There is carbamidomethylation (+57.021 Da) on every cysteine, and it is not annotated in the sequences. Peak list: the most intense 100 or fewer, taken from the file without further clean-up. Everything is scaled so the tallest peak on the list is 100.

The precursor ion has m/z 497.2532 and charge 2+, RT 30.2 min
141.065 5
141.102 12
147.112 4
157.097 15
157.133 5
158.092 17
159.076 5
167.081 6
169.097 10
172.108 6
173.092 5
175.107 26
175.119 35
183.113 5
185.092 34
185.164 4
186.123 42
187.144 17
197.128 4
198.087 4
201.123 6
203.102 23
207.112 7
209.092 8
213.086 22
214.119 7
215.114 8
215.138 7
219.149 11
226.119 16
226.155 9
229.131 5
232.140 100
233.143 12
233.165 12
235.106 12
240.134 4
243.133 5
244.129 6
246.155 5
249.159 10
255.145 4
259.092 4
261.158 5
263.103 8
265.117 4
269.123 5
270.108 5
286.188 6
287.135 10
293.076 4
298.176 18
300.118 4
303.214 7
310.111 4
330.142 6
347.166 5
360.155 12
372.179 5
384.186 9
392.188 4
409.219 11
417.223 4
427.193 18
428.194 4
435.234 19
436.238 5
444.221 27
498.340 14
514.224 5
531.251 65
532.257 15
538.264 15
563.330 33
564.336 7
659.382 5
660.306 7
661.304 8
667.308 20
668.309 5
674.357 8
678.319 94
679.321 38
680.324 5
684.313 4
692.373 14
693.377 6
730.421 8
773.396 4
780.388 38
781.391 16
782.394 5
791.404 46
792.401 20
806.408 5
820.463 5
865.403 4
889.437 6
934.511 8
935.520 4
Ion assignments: 175.119 (y1 +R), 232.140 (y2 +G), 347.166 (y3 +D), 444.221 (y4 +P), 531.251 (y5 +S), 678.319 (y6 +F), 791.404 (y7 +I), 203.102 (b2 +TT), 158.092 (y1-17), 215.114 (y2-17), 330.142 (y3-17), 427.193 (y4-17), 514.224 (y5-17), 660.306 (y6-18), 773.396 (y7-18), 185.092 (b2-18), 298.176 (b3-18), 175.107 (a2), 187.144 (internal-TI-28), 197.128 (internal-TI-18), 207.112 (internal-FS-28), 213.086 (internal-PD), 215.138 (internal-TI), 233.165 (internal-IF-28), 235.106 (internal-FS), 261.158 (internal-IF), 270.108 (internal-PDG), 300.118 (internal-SPD), 233.143 (y2+i), 428.194 (y4-17+i), 532.257 (y5+i), 679.321 (y6+i), 680.324 (y6+2i), 792.401 (y7+i)
Sequence: TTIFSPDGR - secure, 99%
Molecular formula: C43H68N12O15 | Precursor mass error: -0.9 ppm | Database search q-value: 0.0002 | Precursor neutral mass: 992.492 Da

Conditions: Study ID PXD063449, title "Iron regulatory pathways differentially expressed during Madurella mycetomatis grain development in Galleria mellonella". Sample: Madurella mycetomatis. Conditions of this sample: strain: MM55; material: mycelia; treatment: iron limitation; time: 7 days; medium: iron-deplete yeast nitrogen base with glucose and glutamine, pH 6.5; extract: SDS lysate, FASP tryptic digest. The proteins were cleaved with trypsin. Instrument and fragmentation method: Q Exactive, HCD.